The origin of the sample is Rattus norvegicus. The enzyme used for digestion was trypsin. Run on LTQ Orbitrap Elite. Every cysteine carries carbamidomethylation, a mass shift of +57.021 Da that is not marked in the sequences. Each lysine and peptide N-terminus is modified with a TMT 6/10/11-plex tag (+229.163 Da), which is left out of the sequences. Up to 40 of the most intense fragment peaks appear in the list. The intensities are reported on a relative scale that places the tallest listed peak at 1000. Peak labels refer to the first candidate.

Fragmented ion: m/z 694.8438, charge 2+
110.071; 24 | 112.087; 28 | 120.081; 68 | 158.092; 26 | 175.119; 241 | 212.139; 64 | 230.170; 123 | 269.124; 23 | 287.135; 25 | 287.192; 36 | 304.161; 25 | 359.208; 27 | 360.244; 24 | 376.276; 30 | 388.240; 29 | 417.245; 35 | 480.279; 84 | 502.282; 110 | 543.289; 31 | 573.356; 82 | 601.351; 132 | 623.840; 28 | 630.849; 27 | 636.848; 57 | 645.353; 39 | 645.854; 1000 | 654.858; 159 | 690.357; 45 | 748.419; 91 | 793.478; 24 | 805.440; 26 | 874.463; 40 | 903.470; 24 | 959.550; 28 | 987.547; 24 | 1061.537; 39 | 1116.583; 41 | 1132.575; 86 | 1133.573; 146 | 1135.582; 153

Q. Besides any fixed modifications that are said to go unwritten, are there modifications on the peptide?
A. Yes, list phosphorylation on S7.

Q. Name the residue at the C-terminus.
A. R, arginine.

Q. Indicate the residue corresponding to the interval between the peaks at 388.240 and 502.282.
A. Observed difference: 114.042. Matching residue: asparagine (N). Residue mass: 114.043.

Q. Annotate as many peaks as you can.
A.
y(1) +R 175.119
y(2) +E 304.161
y(3) +L 417.245
b(1) +G 287.192
b(2) +T 388.240
b(3) +N 502.282
b(4) +V 601.351
b(5) +F 748.419
b(6) +G 805.440
y(1)-NH3 158.092
y(2)-NH3 287.135
y(5)-H3PO4 543.289
y(6)-H3PO4 690.357
y(8)-H3PO4 903.470
b(7)-H3PO4 874.463
b(8)-H3PO4 987.547
b(9)-H3PO4 1116.583
a(2) 360.244
a(4) 573.356
parent-H3PO4++ 645.854
Imm-R-NH3 112.087
Imm-F 120.081
cleaved tag 230.170

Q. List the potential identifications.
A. GTNVFGS(ph)LER
Estimated confidence: very strong

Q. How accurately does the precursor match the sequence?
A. Compared with the calculated m/z (694.8423), the error amounts to +2.2 ppm.